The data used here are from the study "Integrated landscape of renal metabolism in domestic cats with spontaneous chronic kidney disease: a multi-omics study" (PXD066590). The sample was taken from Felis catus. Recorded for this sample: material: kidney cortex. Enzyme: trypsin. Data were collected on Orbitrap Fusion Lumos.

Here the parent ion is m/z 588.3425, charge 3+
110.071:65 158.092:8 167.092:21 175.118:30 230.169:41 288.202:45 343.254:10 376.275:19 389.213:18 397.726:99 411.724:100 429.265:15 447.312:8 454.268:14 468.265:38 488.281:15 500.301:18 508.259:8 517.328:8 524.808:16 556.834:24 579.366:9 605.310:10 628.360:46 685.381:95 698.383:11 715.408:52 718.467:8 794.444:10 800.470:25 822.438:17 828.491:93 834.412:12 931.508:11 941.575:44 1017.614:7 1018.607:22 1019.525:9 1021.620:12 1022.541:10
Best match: [TMT6plex]-AQAQGHLLQVAELR, 99%
PTMs: a TMT 6/10/11-plex tag on the N-terminus | Chemical formula: C74[13C]4H132N23[15N]O22 | Precursor mass error: +0.2 ppm | Bond coverage: 10 of 13 | Order not shown by the fragments: A1-Q2, Q9-V10, A11-E12
Matched peaks: 110.071 [imm H], 158.092 [y1-NH3], 175.118 [y1], 230.169 [cleaved tag], 288.202 [y2], 411.724 [b6++], 429.265 [b2], 468.265 [b7++], 488.281 [y4], 500.301 [b3], 524.808 [b8++], 628.360 [b4], 685.381 [b5], 698.383 [y6-NH3], 715.408 [y6], 794.444 [a6], 822.438 [b6], 828.491 [y7], 941.575 [y8]